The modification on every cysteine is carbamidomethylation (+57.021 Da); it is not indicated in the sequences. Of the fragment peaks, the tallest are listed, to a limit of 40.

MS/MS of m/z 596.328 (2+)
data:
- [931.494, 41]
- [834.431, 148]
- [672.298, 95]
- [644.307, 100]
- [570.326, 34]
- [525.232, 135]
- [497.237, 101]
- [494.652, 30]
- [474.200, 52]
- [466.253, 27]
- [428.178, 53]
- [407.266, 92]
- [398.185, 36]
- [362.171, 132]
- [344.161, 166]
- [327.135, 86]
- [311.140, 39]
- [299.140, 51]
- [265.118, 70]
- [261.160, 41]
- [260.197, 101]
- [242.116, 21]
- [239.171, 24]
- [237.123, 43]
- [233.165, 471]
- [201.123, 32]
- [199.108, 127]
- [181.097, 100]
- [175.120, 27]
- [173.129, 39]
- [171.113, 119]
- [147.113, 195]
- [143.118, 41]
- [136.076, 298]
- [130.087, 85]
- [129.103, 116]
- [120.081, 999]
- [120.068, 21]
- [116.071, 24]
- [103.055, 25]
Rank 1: LFPTYYFIK - 99%
Molecular formula: C63H86N10O13
Calculated mass: 1190.6376 Da
Backbone bonds with an ion: 5 of 8
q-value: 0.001
Residues the ladder does not order: L1-F2, P3-Y5
Peak annotations:
120.081  Imm-F
129.103  y1-H2O
130.087  y1-NH3
136.076  Imm-Y
147.113  y1
171.113  internal-PT-CO
181.097  internal-PT-H2O
199.108  internal-PT
233.165  a2
237.123  internal-TY-CO
260.197  y2
261.160  b2
265.118  internal-TY
299.140  internal-YY-CO
311.140  internal-YF
327.135  internal-YY
344.161  internal-PTY-H2O
362.171  internal-PTY
407.266  y3
466.253  y7++
474.200  internal-YYF
525.232  internal-PTYY
570.326  y4
931.494  y7

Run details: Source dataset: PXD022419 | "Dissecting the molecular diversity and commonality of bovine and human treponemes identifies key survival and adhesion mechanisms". Sample details: organism: Treponema pedis; material: cell pellet. The peptides result from digestion with trypsin. The instrument in this experiment was Q Exactive.